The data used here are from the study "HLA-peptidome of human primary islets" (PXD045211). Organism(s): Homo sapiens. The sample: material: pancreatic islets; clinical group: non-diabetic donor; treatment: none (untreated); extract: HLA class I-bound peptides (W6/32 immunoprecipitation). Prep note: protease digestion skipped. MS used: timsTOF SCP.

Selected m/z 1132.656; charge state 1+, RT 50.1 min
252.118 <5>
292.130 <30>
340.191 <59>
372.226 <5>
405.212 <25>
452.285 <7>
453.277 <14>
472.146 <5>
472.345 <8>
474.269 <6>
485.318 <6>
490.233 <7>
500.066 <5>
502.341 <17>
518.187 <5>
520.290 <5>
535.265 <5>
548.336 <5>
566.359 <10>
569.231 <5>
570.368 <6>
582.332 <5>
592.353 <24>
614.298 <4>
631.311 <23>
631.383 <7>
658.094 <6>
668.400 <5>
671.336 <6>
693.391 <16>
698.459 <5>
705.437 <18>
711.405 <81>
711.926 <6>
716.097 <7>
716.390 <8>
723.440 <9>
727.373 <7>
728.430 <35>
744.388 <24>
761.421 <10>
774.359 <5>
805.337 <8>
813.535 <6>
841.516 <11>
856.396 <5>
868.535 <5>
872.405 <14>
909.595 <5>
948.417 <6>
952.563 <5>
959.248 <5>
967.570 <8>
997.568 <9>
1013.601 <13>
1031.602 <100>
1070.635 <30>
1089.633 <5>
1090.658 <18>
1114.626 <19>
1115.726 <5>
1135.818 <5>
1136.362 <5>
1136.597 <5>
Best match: YQLPEILRT
How sure: 0.99
Other contenders: none
Elemental formula: C52H85N13O15
Calculated mass: 1131.6288 Da
Explained intensity: 46%
Bond coverage: 6 of 8
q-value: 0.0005
Source protein: ATP-dependent DNA/RNA helicase DHX36 (DHX36, Q9H2U1)
Residues: 626-634
Measured neutral mass: 1131.649 Da
Peak identities: {"292.130": "b2", "340.191": "internal LPE", "405.212": "b3", "453.277": "internal LPEI", "485.318": "y4-NH3", "502.341": "y4", "614.298": "b5-NH3", "631.311": "b5", "631.383": "y5", "711.405": "y6-NH3", "716.390": "a6", "727.373": "b6-NH3", "728.430": "y6", "744.388": "b6", "841.516": "y7", "952.563": "y8-NH3", "1013.601": "b8", "1114.626": "precursor-H2O"}